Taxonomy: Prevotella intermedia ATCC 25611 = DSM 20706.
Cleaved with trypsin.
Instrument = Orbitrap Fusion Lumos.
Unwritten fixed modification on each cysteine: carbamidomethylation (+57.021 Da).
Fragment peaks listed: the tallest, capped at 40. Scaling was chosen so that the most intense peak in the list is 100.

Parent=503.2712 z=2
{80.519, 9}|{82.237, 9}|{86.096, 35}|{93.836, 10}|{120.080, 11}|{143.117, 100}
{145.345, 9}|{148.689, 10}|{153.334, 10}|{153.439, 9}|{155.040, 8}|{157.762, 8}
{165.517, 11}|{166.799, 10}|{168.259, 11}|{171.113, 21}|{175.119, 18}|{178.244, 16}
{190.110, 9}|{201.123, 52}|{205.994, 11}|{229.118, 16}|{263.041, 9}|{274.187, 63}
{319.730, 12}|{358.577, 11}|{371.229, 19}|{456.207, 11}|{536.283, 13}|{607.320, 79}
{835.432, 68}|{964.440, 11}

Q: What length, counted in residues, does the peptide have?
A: Residues: 9.

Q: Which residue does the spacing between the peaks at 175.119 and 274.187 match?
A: The residue matching the gap of 99.068 is valine (V), residue mass 99.068.

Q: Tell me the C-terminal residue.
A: Arginine, R.

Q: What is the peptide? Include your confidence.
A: GLDIAFDVR, 99%

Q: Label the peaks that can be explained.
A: 86.096 imm(L/I); 120.080 imm(F); 143.117 a2; 171.113 b2; 175.119 y1; 201.123 LD-CO internal; 229.118 LD internal; 274.187 y2; 536.283 y4; 607.320 y5; 835.432 y7

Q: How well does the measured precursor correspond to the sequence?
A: From the calculated m/z, 503.2718, an error of -1.2 ppm follows.

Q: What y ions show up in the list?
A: y1, y2, y4, y5 and y7.